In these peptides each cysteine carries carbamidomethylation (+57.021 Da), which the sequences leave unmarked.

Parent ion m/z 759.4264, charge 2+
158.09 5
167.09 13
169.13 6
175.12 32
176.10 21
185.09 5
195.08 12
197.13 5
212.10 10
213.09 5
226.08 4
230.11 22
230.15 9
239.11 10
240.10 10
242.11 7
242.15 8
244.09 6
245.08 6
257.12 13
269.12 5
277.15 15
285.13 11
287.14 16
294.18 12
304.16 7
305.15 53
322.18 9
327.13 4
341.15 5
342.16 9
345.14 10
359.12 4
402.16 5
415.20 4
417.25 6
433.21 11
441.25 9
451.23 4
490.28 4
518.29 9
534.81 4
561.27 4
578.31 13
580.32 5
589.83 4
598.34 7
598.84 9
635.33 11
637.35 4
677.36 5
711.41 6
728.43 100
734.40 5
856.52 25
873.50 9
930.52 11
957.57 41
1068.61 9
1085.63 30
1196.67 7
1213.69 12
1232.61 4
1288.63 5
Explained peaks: y1 = 175.12, y2 = 304.16, y3 = 417.25, y4 = 518.29, y6 = 728.43, y7 = 856.52, y8 = 957.57, y9 = 1085.63, y10 = 1213.69, b2 = 305.15, b3 = 433.21, b4 = 561.27, y1-NH3 = 158.09, y6-NH3 = 711.41, y9-NH3 = 1068.61, y9-NH3^2 = 534.81, y10-H2O^2 = 598.34, b2-H2O = 287.14, b3-H2O = 415.20, b10-H2O = 1196.67, b10-H2O^2 = 598.84, a2 = 277.15, QT-H2O internal = 212.10, QT internal = 230.11, TK internal = 230.15, IQ internal = 242.15, QQ internal = 257.12
Best hit: (fo)-YIQQTKPLTLER
Probability correct: 0.85
Molecular formula: C68H112N18O21
Error: +8.8 ppm
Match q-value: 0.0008
Protein's organism: Mus musculus
Residues whose order the peaks leave open: Y1-I2, P7-L8

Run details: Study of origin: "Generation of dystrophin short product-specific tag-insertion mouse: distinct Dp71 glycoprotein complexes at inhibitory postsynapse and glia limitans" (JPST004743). Sample from Mus musculus. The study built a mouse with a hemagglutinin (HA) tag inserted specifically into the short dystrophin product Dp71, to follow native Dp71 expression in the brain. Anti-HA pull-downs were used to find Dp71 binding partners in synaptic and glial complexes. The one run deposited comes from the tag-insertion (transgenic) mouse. Protease: trypsin. Instrument = Q Exactive; fragmentation = HCD.